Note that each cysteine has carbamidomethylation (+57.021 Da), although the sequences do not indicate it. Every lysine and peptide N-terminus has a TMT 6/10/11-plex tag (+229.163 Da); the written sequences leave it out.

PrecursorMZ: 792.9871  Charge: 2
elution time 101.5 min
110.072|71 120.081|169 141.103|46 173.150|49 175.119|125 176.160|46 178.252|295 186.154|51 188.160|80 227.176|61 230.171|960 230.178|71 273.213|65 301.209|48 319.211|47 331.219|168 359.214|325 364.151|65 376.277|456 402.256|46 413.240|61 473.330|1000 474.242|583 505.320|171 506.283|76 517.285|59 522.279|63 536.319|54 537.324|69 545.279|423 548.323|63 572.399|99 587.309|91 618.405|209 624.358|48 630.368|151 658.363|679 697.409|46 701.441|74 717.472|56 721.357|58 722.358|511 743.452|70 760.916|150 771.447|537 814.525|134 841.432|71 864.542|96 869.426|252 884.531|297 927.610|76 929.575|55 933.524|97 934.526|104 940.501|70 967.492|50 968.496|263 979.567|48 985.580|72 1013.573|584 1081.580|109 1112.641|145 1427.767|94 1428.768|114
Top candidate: EDALLLEVPK (99%)
PTMs: only the fixed ones; Formula: C67[13C]8H127N13[15N]2O21; Monoisotopic mass: 1583.9540 Da; Intensity explained: 62%; Bonds covered: 9 of 9; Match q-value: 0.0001; Source protein: Transcriptional regulator, GntR family (Dhaf_0194, B8FZH9); Position in protein: 189-198; Taxon: Desulfitobacterium hafniense
Assignments: 376.28 (y1); 473.33 (y2); 572.40 (y3); 701.44 (y4); 814.53 (y5); 927.61 (y6); 359.21 (b1); 474.24 (b2); 545.28 (b3); 658.36 (b4); 771.45 (b5); 884.53 (b6); 1013.57 (b7); 1112.64 (b8); 331.22 (a1); 517.29 (a3); 630.37 (a4); 743.45 (a5); 985.58 (a7); 227.18 (internal LL); 413.24 (internal DALL); 230.17 (whole tag)
Likely interfering peptide: EFTDFVIEK, charge 2, m/z 793.45; its peaks: 505.32 (y2); 506.28 (b2); 618.41 (y3); 717.47 (y4); 722.36 (b4); 864.54 (y5); 869.43 (b5); 968.50 (b6); 979.57 (y6); 1081.58 (b7)

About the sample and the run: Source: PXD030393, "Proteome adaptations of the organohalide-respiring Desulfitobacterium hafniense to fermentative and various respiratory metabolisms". The sample material stems from Desulfitobacterium hafniense DCB-2. Desulfitobacterium hafniense strain DCB-2 was grown in six conditions (pyruvate fermentation and five respiratory combinations of electron donors: pyruvate, lactate, H2; and acceptors: fumarate, the organohalide 3-chloro-4-hydroxyphenylacetate) to identify proteins linked to each energy metabolism. Triplicate cultures (18 samples) were split over two TMT10plex sets with a pooled bridge channel, each set fractionated into 12 OFF-Gel fractions. Conditions of this sample: strain: DCB-2; material: cells; extract: OFF-Gel peptide fraction; fraction: 01. Protease for the digest: trypsin. Note that the data were acquired on Orbitrap Fusion Lumos with HCD fragmentation.